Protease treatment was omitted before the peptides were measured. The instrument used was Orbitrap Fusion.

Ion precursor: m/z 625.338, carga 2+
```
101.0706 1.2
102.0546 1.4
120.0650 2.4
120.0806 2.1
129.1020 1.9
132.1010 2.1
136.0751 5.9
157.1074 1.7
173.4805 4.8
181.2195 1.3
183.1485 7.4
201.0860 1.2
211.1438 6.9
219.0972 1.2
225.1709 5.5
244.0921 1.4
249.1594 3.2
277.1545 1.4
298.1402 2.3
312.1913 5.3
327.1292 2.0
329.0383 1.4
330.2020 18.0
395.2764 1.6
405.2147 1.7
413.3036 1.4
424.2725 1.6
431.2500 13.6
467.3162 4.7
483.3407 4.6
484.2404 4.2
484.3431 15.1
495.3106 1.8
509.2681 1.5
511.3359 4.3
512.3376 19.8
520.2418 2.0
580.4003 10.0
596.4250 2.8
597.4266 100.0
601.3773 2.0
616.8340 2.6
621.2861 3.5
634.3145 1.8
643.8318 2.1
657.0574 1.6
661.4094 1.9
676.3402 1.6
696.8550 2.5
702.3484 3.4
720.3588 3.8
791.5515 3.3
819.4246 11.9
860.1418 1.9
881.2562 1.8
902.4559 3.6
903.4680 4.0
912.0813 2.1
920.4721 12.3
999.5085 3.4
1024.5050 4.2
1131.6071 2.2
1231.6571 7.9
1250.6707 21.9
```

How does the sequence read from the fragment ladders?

Precursor neutral mass is 1248.661 Da (m/z 625.338, charge state 2+).

y-ion series, C-terminus onward, starting at 19.018 (water plus a proton):
y1 120.0650: +101.0472 = T
y3 330.2020: +210.1370 = tentatively L/I + P, order unknown
y4 431.2500: +101.0480 = T
Going from the last y ion to the whole peptide (MH+): 818.42 = a gap (residues unknown)

Reading from the N-terminal end, the b series starts at a proton (1.007):
b2 277.1545: +276.1472 = tentatively L/I + Y, order unknown
b3 405.2147: +128.0602 = Q
b4 520.2418: +115.0271 = D
b5 621.2861: +101.0443 = T
b6 720.3588: +99.0727 = V
b7 819.4246: +99.0658 = V
b8 920.4721: +101.0475 = T
From the last b ion to the whole peptide (MH+, less water): 311.19 = a gap (residues unknown)

Reading, N- to C-terminus: [276.1472]QDTVVT[210.1370]T (unresolved stretches are given as masses).

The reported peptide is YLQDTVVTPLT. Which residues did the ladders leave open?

276.1472 = YL (calculated 276.147)
210.1370 = PL (calculated 210.137)
Calculated mass 1248.660 Da; observed 1248.661 Da.

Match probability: 99%
Fragment matches: 330.2020 (y3) | 431.2500 (y4) | 920.4721 (b8) | 819.4246 (b7) | 136.0751 (immonium Y) | 312.1913 (y3-H2O) | 720.3588 (b6) | 902.4559 (b8-H2O) | 621.2861 (b5) | 999.5085 (b9-H2O) | 702.3484 (b6-H2O) | 249.1594 (a2) | 120.0650 (y1) | 520.2418 (b4) | 405.2147 (b3) | 277.1545 (b2) | 102.0546 (y1-H2O) | 101.0706 (immonium Q)